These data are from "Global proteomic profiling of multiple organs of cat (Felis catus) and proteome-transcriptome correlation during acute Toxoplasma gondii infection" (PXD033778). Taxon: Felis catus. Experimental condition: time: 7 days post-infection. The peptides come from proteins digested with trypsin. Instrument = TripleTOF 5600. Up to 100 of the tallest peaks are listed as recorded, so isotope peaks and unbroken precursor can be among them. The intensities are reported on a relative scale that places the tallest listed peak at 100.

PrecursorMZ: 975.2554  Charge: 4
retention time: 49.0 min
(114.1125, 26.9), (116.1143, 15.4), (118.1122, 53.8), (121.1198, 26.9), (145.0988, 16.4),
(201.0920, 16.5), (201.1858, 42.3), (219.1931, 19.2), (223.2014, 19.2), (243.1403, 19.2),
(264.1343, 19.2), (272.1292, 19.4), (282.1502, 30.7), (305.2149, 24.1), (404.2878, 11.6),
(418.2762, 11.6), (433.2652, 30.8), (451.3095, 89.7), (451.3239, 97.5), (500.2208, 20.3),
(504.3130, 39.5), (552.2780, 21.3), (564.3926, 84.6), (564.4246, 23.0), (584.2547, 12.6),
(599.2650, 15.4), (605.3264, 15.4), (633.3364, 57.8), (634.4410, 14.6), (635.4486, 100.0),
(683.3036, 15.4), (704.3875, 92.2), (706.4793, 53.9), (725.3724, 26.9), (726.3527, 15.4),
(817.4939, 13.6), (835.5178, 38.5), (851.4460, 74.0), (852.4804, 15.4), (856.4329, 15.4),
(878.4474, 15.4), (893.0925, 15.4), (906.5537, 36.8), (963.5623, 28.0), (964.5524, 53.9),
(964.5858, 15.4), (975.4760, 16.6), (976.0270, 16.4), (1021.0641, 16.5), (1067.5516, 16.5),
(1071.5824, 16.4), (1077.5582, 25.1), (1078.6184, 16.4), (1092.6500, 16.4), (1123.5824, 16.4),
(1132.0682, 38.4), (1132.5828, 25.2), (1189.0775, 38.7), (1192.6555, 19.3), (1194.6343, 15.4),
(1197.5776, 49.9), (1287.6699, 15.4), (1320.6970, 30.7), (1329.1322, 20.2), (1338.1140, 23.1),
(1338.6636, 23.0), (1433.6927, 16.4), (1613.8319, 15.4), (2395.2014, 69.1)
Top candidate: (+304.21)-QAEAFLNNQEYVLAHTEMPTTLEGAEAAIK(+304.21), probability 99%
Mods: an iTRAQ 8-plex tag on the N-terminus and an iTRAQ 8-plex tag on K30 | Elemental formula: C158[13C]14H273N43[15N]2O55S | Calculated monoisotopic mass: 3897.0080 Da | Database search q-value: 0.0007 | Protein: Spectrin beta chain (SPTBN1, A0ABI7VQT8) | Precursor neutral mass: 3896.992 Da | Order not fixed by the main ion series: E3-A4, N7-Q9, E10-T16, P19-E23
Labelled peaks: 114.11 (reporter); 116.11 (reporter); 118.11 (reporter); 121.12 (reporter); 305.21 (tag ion); 433.27 (b1); 451.32 (y1); 504.31 (b2); 564.39 (y2); 635.45 (y3); 704.39 (b4); 706.48 (y4); 817.49 (y5-H2O); 835.52 (y5); 851.45 (b5); 906.55 (y6); 963.56 (y7); 964.55 (b6); 1067.55 (b16^2); 1132.07 (b17^2); 1189.08 (b18-NH3^2); 1197.58 (b18^2); 1320.70 (b9); 1338.66 (b21-NH3^2)